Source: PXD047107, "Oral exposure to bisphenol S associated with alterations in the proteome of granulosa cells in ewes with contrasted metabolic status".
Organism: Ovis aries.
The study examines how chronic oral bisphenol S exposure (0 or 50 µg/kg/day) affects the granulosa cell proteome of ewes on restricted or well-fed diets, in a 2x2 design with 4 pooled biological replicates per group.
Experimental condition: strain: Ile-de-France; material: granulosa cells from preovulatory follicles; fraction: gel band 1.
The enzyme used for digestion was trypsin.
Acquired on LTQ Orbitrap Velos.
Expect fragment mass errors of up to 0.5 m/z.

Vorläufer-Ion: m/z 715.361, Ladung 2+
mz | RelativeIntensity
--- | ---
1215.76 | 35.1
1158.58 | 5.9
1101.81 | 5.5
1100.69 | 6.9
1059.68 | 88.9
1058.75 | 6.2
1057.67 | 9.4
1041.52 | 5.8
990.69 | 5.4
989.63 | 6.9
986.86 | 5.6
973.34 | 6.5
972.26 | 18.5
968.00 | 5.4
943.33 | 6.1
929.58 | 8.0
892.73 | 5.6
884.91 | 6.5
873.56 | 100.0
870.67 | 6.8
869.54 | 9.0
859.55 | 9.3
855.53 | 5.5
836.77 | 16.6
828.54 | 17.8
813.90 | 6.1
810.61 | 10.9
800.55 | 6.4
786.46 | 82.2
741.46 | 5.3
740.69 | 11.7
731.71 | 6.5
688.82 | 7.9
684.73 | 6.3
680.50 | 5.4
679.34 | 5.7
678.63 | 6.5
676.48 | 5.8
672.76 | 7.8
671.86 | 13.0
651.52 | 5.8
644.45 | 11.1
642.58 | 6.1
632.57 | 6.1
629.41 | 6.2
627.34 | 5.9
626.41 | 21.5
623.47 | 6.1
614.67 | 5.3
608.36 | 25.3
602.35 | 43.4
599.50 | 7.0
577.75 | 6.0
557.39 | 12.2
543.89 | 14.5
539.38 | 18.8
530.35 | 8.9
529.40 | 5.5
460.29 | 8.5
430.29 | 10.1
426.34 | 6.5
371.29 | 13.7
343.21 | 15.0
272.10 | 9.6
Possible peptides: {"TIGVWSPSPPSC(+71.04)K": "70%"}
Neutral mass: 1428.707 Da
Fragment ions: y5 (602.35), y7 (786.46), y8 (873.56), y9 (1059.68), y9(2+) (530.35), y10 (1158.58), y11 (1215.76), y11(2+) (608.36), b3 (272.10), b4 (371.29), b5 (557.39), b6 (644.45), b7 (741.46), b8 (828.54), y8-18 (855.53), y9-18 (1041.52), b5-18 (539.38), b6-18 (626.41), a5 (529.40), a8 (800.55), b6-18 iso1 (627.34)